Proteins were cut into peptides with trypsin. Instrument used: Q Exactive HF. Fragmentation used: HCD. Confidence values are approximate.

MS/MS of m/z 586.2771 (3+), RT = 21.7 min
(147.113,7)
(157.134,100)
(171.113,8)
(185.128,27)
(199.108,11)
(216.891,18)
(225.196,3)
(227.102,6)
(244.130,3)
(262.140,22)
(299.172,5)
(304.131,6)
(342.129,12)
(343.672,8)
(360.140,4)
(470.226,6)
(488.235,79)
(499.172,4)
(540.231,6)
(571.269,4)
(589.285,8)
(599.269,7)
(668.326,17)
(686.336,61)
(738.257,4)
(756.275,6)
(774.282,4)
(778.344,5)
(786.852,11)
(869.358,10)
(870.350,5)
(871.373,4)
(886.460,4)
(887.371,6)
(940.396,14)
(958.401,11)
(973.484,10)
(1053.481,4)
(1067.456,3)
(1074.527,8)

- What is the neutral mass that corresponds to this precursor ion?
  1755.809 Da. Working: subtract the proton mass 1.00728 from the m/z, then multiply by 3.

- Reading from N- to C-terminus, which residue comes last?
  Lysine, K.

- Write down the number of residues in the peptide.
  It contains 16 residues.

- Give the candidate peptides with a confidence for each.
  1) ALNSC[Carbamidomethyl]HTSSLPTPEDK [very strong, 99%]

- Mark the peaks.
  147.113 y1, 157.134 a2, 171.113 internal-PT-CO, 185.128 b2, 199.108 internal-PT, 227.102 internal-PE, 244.130 y2-H2O, 262.140 y2, 299.172 b3, 342.129 internal-PED, 343.672 y6++, 470.226 y4-H2O, 488.235 y4, 499.172 internal-NSC[Carbamidomethyl]H, 540.231 internal-PTPED, 571.269 y5-H2O, 589.285 y5, 668.326 y6-H2O, 686.336 y6, 778.344 y14-NH3++, 786.852 y14++, 871.373 b8, 886.460 y8, 940.396 b9-H2O, 958.401 b9, 973.484 y9, 1053.481 b10-H2O, 1074.527 y10

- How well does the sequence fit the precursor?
  The m/z calculates to 586.2772, so the error is -0.2 ppm.

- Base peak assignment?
  m/z 157.134 is identified as a2, representing the first 2 residues (AL), charge 1+, minus CO.

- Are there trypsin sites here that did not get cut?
  Count: 0.

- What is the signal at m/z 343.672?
  m/z 343.672 is due to y6++, that is, the last 6 residues (PTPEDK), charge 2+.